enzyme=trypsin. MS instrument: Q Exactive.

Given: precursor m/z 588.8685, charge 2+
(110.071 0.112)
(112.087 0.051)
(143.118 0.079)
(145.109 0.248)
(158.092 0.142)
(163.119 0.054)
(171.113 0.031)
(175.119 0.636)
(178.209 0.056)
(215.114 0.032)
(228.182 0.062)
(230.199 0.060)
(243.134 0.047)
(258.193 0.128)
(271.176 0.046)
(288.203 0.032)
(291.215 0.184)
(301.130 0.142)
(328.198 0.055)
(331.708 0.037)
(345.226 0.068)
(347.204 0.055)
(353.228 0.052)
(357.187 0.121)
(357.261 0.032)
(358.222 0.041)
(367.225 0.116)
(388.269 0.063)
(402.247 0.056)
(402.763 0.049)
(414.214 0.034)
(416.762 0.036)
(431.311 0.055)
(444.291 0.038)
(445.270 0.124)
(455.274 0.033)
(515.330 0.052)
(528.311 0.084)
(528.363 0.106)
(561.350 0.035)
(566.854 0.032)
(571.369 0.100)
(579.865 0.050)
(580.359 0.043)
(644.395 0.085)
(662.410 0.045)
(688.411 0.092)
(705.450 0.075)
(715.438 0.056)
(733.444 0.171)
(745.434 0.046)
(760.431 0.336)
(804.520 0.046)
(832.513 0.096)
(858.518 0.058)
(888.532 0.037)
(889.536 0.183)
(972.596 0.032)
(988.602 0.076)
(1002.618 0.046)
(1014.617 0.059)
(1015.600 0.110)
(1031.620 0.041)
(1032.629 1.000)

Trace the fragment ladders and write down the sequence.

The 2+ precursor at m/z 588.8685 corresponds to a neutral mass of 1175.722 Da.

y series read C-terminus first; origin at water plus a proton (19.018):
y1 175.119: +156.101 = R
y2 288.203: +113.084 = L/I
y3 345.226: +57.023 = G
y4 444.291: +99.065 = V
y5 515.330: +71.039 = A
y(n) 760.431: +245.101 = a gap, perhaps M + N
From the last y ion to the whole peptide (MH+): 416.30 = K(+144.10) with the terminal +144.10

Take a proton (1.007) as the start and read the b series from the N-terminus:
b(n) 662.410: +661.403 = a gap that this step does not resolve
b(n) 733.444: +71.034 = A
b(n) 832.513: +99.069 = V
b(n) 889.536: +57.023 = G
b(n) 1002.618: +113.082 = L/I
From: last b ion; to: whole peptide (MH+ - H2O); difference: 156.10 = R

Combined: (itraq4)-K(itraq4)<245.101>AVGLR. These steps give only the mass of each gap. L = Leu or Ile.

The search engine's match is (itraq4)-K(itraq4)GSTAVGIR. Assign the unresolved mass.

Gap 245.101 -> GST (245.101)
The whole peptide comes to 1175.723 Da, against 1175.722 measured.

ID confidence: 0.99
Peak assignments: 112.09 immonium R-17 | 143.12 internal-AV-28 | 145.11 intact tag | 158.09 y1-17 | 171.11 internal-AV | 175.12 y1 | 271.18 y2-17 | 288.20 y2 | 328.20 y3-17 | 331.71 b4^2 | 345.23 y3 | 358.22 b5-18^2 | 367.23 b5^2 | 416.76 b6^2 | 444.29 y4 | 445.27 b7^2 | 515.33 y5 | 579.87 precursor-18^2 | 580.36 precursor-17^2 | 644.40 b4-18 | 662.41 b4 | 705.45 a5 | 715.44 b5-18 | 733.44 b5 | 760.43 y8 | 804.52 a6 | 832.51 b6 | 889.54 b7 | 1002.62 b8